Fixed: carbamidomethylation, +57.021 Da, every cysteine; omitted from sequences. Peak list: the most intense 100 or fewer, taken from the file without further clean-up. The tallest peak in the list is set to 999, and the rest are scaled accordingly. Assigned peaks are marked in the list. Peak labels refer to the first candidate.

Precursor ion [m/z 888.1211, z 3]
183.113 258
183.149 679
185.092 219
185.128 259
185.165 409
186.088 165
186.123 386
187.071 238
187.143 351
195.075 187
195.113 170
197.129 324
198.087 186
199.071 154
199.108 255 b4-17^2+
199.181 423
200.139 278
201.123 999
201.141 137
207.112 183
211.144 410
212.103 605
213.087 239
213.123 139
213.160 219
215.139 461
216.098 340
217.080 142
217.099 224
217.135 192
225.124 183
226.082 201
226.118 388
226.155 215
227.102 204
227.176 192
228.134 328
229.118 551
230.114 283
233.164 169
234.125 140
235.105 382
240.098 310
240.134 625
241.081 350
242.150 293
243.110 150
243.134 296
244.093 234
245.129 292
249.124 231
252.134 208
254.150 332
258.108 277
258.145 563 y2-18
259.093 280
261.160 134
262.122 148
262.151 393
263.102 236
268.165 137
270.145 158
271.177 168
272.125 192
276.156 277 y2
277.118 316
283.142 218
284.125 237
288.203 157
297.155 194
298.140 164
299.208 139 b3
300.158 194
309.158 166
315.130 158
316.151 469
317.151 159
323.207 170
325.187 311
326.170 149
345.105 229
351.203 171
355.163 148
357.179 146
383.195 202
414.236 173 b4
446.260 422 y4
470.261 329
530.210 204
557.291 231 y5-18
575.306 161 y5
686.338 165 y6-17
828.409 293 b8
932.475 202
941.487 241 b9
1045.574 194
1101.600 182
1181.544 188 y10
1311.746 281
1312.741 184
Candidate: IGKN(deam)GVEEILGLGSLSDFEQEGLEK (prob. 0.80) or anything else (prob. 0.20)
Observed mass: 2661.341 Da

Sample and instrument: The sample was digested using trypsin. Tandem mass spectra were obtained by HCD.